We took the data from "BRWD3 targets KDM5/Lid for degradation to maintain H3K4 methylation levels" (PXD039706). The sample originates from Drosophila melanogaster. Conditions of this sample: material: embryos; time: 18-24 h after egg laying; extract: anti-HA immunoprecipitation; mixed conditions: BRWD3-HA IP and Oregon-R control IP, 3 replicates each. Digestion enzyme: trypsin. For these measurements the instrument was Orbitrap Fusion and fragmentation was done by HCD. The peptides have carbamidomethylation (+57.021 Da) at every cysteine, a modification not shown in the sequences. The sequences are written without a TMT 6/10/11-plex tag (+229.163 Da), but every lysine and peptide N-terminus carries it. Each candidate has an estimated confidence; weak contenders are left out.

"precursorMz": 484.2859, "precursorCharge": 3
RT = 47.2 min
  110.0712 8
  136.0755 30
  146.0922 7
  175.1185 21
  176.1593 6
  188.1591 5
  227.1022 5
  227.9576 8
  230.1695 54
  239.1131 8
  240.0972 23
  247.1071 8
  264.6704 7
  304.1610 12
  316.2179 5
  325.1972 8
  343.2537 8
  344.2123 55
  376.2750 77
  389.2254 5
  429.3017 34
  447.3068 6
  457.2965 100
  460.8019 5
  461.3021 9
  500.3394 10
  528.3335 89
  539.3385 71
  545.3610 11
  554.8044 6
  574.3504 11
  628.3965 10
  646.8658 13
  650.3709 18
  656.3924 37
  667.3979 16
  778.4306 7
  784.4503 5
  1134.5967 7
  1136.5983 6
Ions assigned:
mz,ion
376.2750,y(1)
539.3385,y(2)
667.3979,y(3)
344.2123,b(1)
457.2965,b(2)
528.3335,b(3)
656.3924,b(4)
784.4503,b(5)
650.3709,y(3)-NH3
778.4306,y(4)-NH3
316.2179,a(1)
429.3017,a(2)
500.3394,a(3)
628.3965,a(4)
136.0755,Y immonium
230.1695,whole tag
Assignment: NLAQQQYK (confidence 99%)
Mods: only the fixed ones; Elemental formula: C59[13C]8H109N15[15N]2O18; Precursor error: +0.9 ppm; Explained intensity: 74%; Bond coverage: 7 of 7; Species: Drosophila melanogaster; Order not fixed by the main ion series: none